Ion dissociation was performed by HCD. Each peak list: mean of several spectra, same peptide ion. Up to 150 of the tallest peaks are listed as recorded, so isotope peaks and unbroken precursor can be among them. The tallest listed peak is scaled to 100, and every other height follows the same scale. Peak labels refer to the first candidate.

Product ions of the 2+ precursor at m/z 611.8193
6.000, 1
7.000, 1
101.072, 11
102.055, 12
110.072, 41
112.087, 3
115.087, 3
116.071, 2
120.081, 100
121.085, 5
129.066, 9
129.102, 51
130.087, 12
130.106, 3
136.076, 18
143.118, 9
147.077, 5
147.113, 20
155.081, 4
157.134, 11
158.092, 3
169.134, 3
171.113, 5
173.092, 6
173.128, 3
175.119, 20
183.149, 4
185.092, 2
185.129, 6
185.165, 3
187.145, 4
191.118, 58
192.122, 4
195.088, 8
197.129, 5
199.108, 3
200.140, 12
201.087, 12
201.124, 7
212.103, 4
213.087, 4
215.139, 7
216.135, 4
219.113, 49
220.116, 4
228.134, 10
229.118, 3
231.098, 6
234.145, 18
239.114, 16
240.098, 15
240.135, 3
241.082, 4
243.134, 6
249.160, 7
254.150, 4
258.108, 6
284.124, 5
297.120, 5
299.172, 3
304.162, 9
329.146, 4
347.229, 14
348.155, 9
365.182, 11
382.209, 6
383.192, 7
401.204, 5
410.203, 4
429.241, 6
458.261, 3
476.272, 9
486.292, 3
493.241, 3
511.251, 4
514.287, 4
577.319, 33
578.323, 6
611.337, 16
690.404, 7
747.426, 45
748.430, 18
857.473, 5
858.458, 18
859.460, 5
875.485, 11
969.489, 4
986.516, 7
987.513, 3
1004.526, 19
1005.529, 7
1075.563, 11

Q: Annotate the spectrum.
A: y1 +K 147.113, y2 +S 234.145, y3 +L 347.229, y4 +E 476.272, y5 +T 577.319, y6 +I 690.404, y7 +G 747.426, y8 +Q 875.485, y9 +E 1004.526, y10 +A 1075.563, b2 +FA 219.113, b3 +E 348.155, y1-H2O 129.102, y1-NH3 130.087, y2-H2O 216.135, y4-H2O 458.261, y8-H2O 857.473, y8-NH3 858.458, y8-H2O(2+) 429.241, y9-H2O 986.516, a2 191.118, GI-CO internal 143.118, GI internal 171.113, AE-CO internal 173.092, LS-CO internal 173.128, IT-CO internal 187.145, IT-H2O internal 197.129, AE internal 201.087, LS internal 201.124, TE-H2O internal 213.087, IT internal 215.139, TE internal 231.098, EQ-H2O internal 240.098, EL internal 243.134, EQ internal 258.108, QGI internal 299.172, AEQ internal 329.146, GITE internal 401.204, imm Q 101.072, imm E 102.055, imm F 120.081, imm F M+1 121.085, y1-H2O M+1 130.106, a2 M+1 192.122, b2 M+1 220.116, y5 M+1 578.323, y7 M+1 748.430, y8-NH3 M+1 859.460, y9-H2O M+1 987.513, y9 M+1 1005.529

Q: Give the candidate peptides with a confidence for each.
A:
1. FAEQGITELSK (confidence 99%)

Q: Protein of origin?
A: Cell division protein FtsZ (ftsZ, P0A9A6), residues 145 to 155.

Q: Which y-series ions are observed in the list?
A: y1, y2, y3, y4, y5, y6, y7, y8, y9 and y10.

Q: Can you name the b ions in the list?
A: b2 and b3.

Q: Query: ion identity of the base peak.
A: The m/z 120.081 peak is imm F, meaning the immonium ion of phenylalanine.